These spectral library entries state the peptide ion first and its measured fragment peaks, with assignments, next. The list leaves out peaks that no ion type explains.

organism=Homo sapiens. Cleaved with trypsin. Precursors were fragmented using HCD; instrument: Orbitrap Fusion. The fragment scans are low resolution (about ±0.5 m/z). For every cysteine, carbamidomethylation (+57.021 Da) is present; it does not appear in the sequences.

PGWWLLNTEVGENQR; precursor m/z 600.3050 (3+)
159.1 10 immonium W
175.1 7 y(1)
303.2 5 y(2)
341.2 14 b(3)
417.2 11 y(3)
475.7 11 b(8)-H2O^2
485.1 11 b(8)^2
499.3 9 a(4)
527.3 23 b(4)
540.6 16 b(9)-H2O^2
546.4 17 y(4)
603.4 100 y(5)
604.3 30 y(5)+i
612.4 10 a(5)
640.3 38 b(5)
641.4 14 b(5)+i
702.5 67 y(6)
703.5 25 y(6)+i
725.5 6 a(6)
753.5 20 b(6)
754.5 11 b(6)+i
831.5 17 y(7)
832.6 9 y(7)+i
850.5 6 b(7)-NH3
867.6 7 b(7)
868.5 4 b(7)+i
932.6 11 y(8)
933.6 7 y(8)+i
1046.6 8 y(9)
1047.5 4 y(9)+i
1080.6 7 b(9)-NH3
Certainty: 90%

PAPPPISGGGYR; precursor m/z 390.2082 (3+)
136.2 38 immonium Y
141.2 6 a(2)
158.2 6 y(1)-NH3
175.2 14 y(1)
266.1 22 b(3)
335.3 9 a(4)
338.3 6 y(2)
363.3 100 b(4)
364.3 22 b(4)+i
395.2 10 y(3)
435.2 4 y(4)-NH3
452.3 21 y(4)
453.3 5 y(4)+i
460.3 23 b(5)
461.3 7 b(5)+i
509.3 33 y(5)
510.4 11 y(5)+i
596.3 84 y(6)
597.3 30 y(6)+i
709.5 5 y(7)
Certainty: 99%